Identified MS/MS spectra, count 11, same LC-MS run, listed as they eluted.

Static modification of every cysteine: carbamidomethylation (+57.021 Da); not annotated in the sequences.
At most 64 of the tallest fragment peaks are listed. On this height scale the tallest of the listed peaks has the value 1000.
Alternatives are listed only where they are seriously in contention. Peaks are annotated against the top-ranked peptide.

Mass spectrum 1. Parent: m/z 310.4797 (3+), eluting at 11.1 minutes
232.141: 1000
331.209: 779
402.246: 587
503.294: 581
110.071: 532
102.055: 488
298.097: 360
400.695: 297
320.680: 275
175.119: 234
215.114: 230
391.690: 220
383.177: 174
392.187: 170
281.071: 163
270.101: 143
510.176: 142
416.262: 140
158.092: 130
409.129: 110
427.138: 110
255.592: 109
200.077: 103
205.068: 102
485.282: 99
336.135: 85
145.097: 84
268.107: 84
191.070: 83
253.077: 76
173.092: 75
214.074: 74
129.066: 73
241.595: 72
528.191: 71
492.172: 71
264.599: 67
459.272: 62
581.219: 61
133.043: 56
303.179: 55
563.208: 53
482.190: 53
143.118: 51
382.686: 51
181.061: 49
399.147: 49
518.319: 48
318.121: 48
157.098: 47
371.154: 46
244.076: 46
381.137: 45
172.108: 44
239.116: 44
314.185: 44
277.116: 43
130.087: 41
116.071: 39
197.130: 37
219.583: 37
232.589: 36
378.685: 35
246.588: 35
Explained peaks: y2 232.141, y3 331.209, y4 402.246, y5 503.294, imm. H 110.071, a1 102.055, int. CH 298.097, y7^2 400.695, y6^2 320.680, y1 175.119, y2-NH3 215.114, y7-H2O^2 391.690, int. CH-CO 270.101, b4-H2O 510.176, y1-NH3 158.092, b3-H2O 409.129, b3 427.138, b4-H2O^2 255.592, b3-H2O^2 205.068, y5-H2O 485.282, int. TA-CO 145.097, int. TA 173.092, b3^2 214.074, b4 528.191, b4^2 264.599, b5-H2O 581.219, imm. C(cam) 133.043, a3 399.147, int. VG 157.098, int. HT 239.116, y3-NH3 314.185
Candidates:
  [+42.0106]-SCHTAVGR 99%
Theoretical neutral mass: 928.4185 Da
Neutral mass: 928.417 Da

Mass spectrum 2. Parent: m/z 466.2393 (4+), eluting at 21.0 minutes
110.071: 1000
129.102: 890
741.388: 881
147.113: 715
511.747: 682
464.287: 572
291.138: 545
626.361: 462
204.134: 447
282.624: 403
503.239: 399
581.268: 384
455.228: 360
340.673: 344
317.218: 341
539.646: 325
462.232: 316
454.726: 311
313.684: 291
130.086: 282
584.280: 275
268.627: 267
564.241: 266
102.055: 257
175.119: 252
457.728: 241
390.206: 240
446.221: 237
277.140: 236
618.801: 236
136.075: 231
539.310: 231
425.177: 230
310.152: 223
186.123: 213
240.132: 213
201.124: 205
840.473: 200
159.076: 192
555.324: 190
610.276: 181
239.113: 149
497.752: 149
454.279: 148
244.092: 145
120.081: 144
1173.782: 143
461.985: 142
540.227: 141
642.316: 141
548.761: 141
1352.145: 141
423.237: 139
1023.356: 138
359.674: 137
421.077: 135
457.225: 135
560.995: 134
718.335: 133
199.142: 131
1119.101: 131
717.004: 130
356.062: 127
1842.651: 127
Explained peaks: imm. H 110.071, y1-H2O 129.102, y7 741.388, y1 147.113, b9^2 511.747, b5^2 291.138, y6 626.361, y2 204.134, b5-NH3^2 282.624, b9-NH3^2 503.239, b5 581.268, b8^2 iso1 455.228, b6^2 340.673, y3 317.218, b8^2 454.726, y6^2 313.684, y1-NH3 130.086, b5-NH3 564.241, imm. E 102.055, b7^2 390.206, b11^2 618.801, int. DATH 425.177, int. ATH 310.152, y2-H2O 186.123, int. GT 159.076, y5 555.324, b11-NH3^2 610.276, int. TH 239.113, y4 454.279, int. EN 244.092, parent-NH3^4 461.985, int. ATHI 423.237, int. VV 199.142
Candidates:
  [+42.0106]-KDGTHVVENVDATHIGK 99%
Theoretical neutral mass: 1860.9330 Da
Neutral mass: 1860.928 Da

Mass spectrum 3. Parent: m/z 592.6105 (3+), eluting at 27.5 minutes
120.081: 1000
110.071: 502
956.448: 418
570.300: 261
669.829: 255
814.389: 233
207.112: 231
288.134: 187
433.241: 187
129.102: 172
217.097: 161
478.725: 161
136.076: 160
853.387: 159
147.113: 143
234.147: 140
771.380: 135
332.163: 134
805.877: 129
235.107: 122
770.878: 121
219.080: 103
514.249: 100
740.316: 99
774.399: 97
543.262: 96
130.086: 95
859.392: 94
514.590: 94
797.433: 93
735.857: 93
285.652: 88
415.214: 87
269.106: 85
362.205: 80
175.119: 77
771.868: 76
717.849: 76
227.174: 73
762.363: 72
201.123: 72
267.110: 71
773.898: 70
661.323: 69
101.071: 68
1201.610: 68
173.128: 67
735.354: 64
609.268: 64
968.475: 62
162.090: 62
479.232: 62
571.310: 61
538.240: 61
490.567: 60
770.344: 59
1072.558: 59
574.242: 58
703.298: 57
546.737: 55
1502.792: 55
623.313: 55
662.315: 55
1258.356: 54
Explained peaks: imm. F 120.081, imm. H 110.071, y5 570.300, y11^2 669.829, y14^2 814.389, a2 207.112, b3-H2O 288.134, y4 433.241, y1-H2O 129.102, b2-H2O 217.097, y1 147.113, y2 234.147, y13^2 iso1 771.380, b14-H2O^2 805.877, b2 235.107, y13^2 770.878, y13^3 514.249, y14^3 543.262, y1-NH3 130.086, y7 797.433, y12^2 iso1 735.857, y5^2 285.652, int. MH 269.106, y3 362.205, y13-NH3^2 762.363, int. HE 267.110, y11-NH3^2 661.323, imm. Q 101.071, y10 1201.610, y12^2 735.354, y9 1072.558, b5 574.242, b6 703.298, b9^2 546.737
Candidates:
  FSAMHEFQNLHAQSK with an M+1 precursor 90%
Theoretical neutral mass: 1773.8257 Da
Neutral mass: 1774.810 Da (M+1 peak)

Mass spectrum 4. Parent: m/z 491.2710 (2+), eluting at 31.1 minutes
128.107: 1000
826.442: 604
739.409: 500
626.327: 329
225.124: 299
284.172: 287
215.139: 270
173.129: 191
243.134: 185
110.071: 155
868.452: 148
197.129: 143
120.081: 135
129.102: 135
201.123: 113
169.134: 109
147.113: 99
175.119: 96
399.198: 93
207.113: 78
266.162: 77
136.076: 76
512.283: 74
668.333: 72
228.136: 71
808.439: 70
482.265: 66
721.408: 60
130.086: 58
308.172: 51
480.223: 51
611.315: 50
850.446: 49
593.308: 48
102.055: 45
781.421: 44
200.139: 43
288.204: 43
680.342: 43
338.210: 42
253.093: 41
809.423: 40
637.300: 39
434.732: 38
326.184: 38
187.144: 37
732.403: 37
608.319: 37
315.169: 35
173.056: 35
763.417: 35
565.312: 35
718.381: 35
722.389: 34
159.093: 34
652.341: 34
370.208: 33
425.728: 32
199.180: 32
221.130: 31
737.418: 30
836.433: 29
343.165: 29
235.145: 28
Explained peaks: a1 128.107, y7 826.442, y6 739.409, y5 626.327, b2-H2O 225.124, y2 284.172, a2 215.139, int. SL-CO 173.129, b2 243.134, imm. H 110.071, y1-H2O 129.102, int. SL 201.123, y1 147.113, y3 399.198, y2-H2O 266.162, y4 512.283, int. LN 228.136, y7-H2O 808.439, parent-H2O^2 482.265, y1-NH3 130.086, int. NLDH 480.223, int. LN-CO 200.139, b3-H2O 338.210, int. DH 253.093, y7-NH3 809.423, y5-H2O 608.319, int. SLN 315.169, y6-NH3 722.389, y6^2 370.208
Candidates:
  [+42.0106]-LSLNLDHK 99%
Theoretical neutral mass: 980.5291 Da
Neutral mass: 980.527 Da

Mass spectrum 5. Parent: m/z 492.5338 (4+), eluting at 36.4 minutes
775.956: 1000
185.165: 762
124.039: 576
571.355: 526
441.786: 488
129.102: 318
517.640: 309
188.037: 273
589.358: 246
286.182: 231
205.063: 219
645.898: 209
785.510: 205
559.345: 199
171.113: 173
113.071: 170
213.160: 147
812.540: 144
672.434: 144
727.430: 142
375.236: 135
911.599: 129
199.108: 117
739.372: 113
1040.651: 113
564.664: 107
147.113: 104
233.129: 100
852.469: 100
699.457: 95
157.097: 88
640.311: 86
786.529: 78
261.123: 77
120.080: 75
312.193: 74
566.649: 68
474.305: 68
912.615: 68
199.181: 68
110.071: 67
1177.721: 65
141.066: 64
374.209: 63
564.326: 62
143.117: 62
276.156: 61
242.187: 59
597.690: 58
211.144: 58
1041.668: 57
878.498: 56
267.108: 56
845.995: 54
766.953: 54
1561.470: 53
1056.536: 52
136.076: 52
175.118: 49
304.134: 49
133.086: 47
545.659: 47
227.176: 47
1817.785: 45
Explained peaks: y13^2 775.956, a2 185.165, y5 571.355, int. VG-CO 129.102, y13^3 517.640, y10^2 589.358, y5^2 286.182, int. GM[+15.9949] 205.063, y11^2 645.898, b2 213.160, y7 812.540, y12^2 727.430, y3 375.236, y8 911.599, y9 1040.651, int. PY-CO 233.129, y6 699.457, int. VG 157.097, int. PYLHE 640.311, int. PY 261.123, y14^3 566.649, y4 474.305, imm. H 110.071, y10 1177.721, int. PYL 374.209, a3 242.187, int. HE 267.108, y13-H2O^2 766.953, b9 1056.536, imm. Y 136.076, y1 175.118, int. VGM[+15.9949] 304.134
Candidates:
  LVGM[+15.9949]PYLHEVLKPVISR 99%
Theoretical neutral mass: 1966.1074 Da
Neutral mass: 1966.106 Da

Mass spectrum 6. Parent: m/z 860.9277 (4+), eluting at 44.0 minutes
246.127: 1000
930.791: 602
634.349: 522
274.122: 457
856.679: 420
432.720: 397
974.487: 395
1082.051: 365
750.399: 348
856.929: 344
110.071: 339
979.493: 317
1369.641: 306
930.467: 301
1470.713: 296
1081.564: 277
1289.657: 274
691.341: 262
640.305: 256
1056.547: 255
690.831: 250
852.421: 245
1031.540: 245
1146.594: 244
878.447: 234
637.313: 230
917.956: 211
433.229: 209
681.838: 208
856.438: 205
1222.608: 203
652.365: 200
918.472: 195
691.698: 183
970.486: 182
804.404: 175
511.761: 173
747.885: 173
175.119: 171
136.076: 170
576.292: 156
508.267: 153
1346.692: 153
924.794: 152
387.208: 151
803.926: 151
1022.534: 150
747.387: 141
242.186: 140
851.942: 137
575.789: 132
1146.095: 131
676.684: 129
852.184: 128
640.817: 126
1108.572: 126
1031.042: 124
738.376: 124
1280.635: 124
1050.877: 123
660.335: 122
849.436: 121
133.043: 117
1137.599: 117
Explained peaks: a2 246.127, b5-H2O 634.349, b2 274.122, parent-NH3^4 856.679, b7^2 432.720, y15^2 974.487, y5 750.399, parent-NH3^4 iso1 856.929, imm. H 110.071, y7 979.493, y10 1369.641, y23^3 930.467, y11 1470.713, y17^2 1081.564, b11^2 640.305, y26^3 1056.547, b12^2 690.831, y13-H2O^2 852.421, y16^2 iso1 1031.540, y18^2 iso1 1146.594, y6 878.447, y4 637.313, y14^2 917.956, b12-H2O^2 681.838, parent-H2O^4 856.438, y9 1222.608, b5 652.365, y12^2 804.404, b9^2 511.761, b13^2 iso1 747.885, y1 175.119, b10^2 iso1 576.292, y3 508.267, b3 387.208, b14^2 803.926, y16-NH3^2 1022.534, b13^2 747.387, int. IK 242.186, b15-NH3^2 851.942, b10^2 575.789, y18^2 1146.095, y16^2 1031.042, b13-H2O^2 738.376, y21-NH3^2 1280.635, a1 133.043
Candidates:
  CIIKHPN[+0.9840]GTQETILLNHTFNETQIEWFR 98%
Theoretical neutral mass: 3439.6983 Da
Neutral mass: 3439.682 Da

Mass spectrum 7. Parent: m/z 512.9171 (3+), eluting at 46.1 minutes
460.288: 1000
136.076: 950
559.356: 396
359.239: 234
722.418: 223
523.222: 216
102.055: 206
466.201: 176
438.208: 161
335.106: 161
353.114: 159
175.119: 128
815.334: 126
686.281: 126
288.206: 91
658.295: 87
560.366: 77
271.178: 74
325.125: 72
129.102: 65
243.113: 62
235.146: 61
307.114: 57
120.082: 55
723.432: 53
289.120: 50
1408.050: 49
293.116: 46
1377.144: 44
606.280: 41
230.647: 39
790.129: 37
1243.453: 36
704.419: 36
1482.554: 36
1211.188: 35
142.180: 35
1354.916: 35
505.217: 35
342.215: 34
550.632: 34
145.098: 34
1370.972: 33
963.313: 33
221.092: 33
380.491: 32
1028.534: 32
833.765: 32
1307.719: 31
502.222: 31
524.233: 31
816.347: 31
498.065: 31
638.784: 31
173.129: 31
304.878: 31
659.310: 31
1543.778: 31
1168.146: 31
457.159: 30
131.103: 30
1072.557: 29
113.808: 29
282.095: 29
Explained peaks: y4 460.288, imm. Y 136.076, y5 559.356, y3 359.239, y6 722.418, b4 523.222, imm. E 102.055, b3 466.201, a3 438.208, b2-H2O 335.106, b2 353.114, y1 175.119, b6 815.334, b5 686.281, y2 288.206, y2-NH3 271.178, a2 325.125, b2-CH4SO 289.120, y4^2 230.647, b4-H2O 505.217, y3-NH3 342.215, int. GY 221.092
Candidates:
  [+42.0106]-M[+15.9949]YLGYEYVTAIR 99%
Theoretical neutral mass: 1535.7330 Da
Neutral mass: 1535.729 Da

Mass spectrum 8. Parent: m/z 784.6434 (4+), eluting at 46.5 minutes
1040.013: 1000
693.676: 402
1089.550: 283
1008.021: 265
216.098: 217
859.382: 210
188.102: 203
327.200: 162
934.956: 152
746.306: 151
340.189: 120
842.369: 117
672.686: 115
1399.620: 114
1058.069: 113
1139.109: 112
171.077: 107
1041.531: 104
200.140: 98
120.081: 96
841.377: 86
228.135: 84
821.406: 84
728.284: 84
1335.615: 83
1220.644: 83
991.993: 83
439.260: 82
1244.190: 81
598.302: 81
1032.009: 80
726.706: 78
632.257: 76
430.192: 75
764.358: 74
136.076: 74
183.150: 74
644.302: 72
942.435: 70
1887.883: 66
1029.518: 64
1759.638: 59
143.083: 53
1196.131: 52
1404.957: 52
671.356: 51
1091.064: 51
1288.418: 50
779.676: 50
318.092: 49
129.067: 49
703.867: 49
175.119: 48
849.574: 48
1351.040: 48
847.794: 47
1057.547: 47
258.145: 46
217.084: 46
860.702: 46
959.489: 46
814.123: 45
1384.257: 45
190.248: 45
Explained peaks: y17^2 1040.013, y17^3 693.676, y18^2 1089.550, y17-CH4SO^2 1008.021, b2 216.098, b8 859.382, a2 188.102, y15^2 934.956, b7 746.306, int. PLE 340.189, b8-NH3 842.369, y11 1399.620, int. NL-CO 200.140, imm. F 120.081, b8-H2O 841.377, int. NL 228.135, b7-H2O 728.284, int. VPLE 439.260, y4 598.302, y18^3 726.706, b6 632.257, y12^2 764.358, imm. Y 136.076, int. DSD 318.092, y1 175.119, y18-CH4SO^2 1057.547, int. TD 217.084
Candidates:
  NTDSDVNLVVPLEVIKGDHEFTDYM[+15.9949]IR 90%
Theoretical neutral mass: 3134.5230 Da
Neutral mass: 3134.544 Da

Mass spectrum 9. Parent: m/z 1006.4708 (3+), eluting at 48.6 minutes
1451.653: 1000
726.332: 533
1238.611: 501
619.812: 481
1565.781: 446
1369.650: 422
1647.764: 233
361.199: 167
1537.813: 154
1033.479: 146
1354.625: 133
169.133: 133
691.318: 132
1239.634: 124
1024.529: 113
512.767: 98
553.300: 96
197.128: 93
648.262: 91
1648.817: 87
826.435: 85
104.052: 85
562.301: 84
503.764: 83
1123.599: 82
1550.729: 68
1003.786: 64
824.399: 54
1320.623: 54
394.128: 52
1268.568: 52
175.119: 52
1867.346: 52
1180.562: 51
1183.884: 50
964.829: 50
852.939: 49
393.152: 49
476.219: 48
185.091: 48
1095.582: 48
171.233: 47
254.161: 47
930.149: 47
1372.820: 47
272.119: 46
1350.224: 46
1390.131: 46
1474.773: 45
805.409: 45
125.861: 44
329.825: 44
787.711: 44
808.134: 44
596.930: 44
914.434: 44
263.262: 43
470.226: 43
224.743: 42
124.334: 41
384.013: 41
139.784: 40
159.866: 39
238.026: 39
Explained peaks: y12 1451.653, y12^2 726.332, b11 1238.611, b11^2 619.812, b14 1565.781, b12 1369.650, y14 1647.764, y2 361.199, y8 1033.479, y11 1354.625, int. PV-CO 169.133, y5 691.318, b9 1024.529, b9^2 512.767, b10-H2O^2 553.300, int. PV 197.128, int. PSSFND 648.262, b7 826.435, imm. M 104.052, b10^2 562.301, b9-H2O^2 503.764, b10 1123.599, y13 1550.729, y14^2 824.399, y1 175.119, y3 476.219, int. PS 185.091, b2 254.161
Candidates:
  RPLWESGPTVDMPVPSSFNDISQDWR with an M+1 precursor 90%
Theoretical neutral mass: 3015.4185 Da
Neutral mass: 3016.391 Da (M+1 peak)

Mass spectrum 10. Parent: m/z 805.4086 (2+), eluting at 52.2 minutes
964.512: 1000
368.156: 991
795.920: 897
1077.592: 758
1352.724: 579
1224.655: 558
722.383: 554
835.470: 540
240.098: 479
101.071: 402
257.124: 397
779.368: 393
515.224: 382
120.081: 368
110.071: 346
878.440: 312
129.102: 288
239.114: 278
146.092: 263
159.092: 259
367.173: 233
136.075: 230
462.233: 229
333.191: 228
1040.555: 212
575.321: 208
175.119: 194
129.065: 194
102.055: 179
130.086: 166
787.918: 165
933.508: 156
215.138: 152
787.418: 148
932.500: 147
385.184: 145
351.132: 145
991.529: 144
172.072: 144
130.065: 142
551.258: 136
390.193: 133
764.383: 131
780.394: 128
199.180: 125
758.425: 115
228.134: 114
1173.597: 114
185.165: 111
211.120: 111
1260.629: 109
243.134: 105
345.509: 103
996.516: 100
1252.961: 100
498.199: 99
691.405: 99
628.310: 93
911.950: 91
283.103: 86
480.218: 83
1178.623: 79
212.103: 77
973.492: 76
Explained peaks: y8 964.512, b3-NH3 368.156, parent-H2O^2 795.920, y9 1077.592, y11 1352.724, y10 1224.655, y6 722.383, y7 835.470, b2-NH3 240.098, a1 101.071, b2 257.124, b4-NH3 515.224, imm. F 120.081, b2-H2O 239.114, b3-H2O 367.173, y4 462.233, y3 333.191, y5 575.321, y1 175.119, imm. E 102.055, int. LE-CO 215.138, b3 385.184, int. LE 243.134, b5-NH3 628.310
Candidates:
  QQQFLEIFLEGTR with an M+1 precursor 90%
Theoretical neutral mass: 1607.8308 Da
Neutral mass: 1608.803 Da (M+1 peak)

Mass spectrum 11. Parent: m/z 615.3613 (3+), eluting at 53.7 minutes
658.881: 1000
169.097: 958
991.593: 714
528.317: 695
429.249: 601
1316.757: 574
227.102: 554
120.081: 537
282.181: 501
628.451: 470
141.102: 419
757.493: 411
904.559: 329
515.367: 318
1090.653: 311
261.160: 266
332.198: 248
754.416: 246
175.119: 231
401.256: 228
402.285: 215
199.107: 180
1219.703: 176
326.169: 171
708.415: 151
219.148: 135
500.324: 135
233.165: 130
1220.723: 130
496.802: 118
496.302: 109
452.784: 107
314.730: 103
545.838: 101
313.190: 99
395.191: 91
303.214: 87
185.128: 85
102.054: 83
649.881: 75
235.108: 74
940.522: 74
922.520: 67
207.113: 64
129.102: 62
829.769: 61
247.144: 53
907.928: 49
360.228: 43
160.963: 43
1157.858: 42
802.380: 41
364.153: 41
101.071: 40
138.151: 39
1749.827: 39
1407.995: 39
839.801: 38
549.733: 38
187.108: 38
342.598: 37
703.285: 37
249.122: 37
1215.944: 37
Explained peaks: y11^2 658.881, b2 169.097, y8 991.593, b5 528.317, b4 429.249, y11 1316.757, int. PE 227.102, imm. F 120.081, b3 282.181, y5 628.451, a2 141.102, y6 757.493, y7 904.559, y4 515.367, y9 1090.653, int. LF 261.160, int. ALF 332.198, b7 754.416, y1 175.119, a4 401.256, y3 402.285, int. PE-CO 199.107, y10 1219.703, int. VPE 326.169, y12^2 708.415, int. FV-CO 219.148, a5 500.324, int. LF-CO 233.165, y8^2 iso1 496.802, y8^2 496.302, y7^2 452.784, y5^2 314.730, y9^2 545.838, y2 303.214, int. AL 185.128, imm. E 102.054, y11-H2O^2 649.881, int. SF 235.108, b9 940.522, int. SF-CO 207.113, int. FV 247.144, int. LFV 360.228, int. SFE 364.153, int. VS 187.108
Candidates:
  PALFVPEVSFELLVKR 99%
Theoretical neutral mass: 1843.0608 Da
Neutral mass: 1843.062 Da

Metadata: This sample is of Homo sapiens origin. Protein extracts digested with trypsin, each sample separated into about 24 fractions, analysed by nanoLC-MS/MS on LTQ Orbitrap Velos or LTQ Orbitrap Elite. Proteins were proteolysed with trypsin. The spectra were recorded with HCD fragmentation.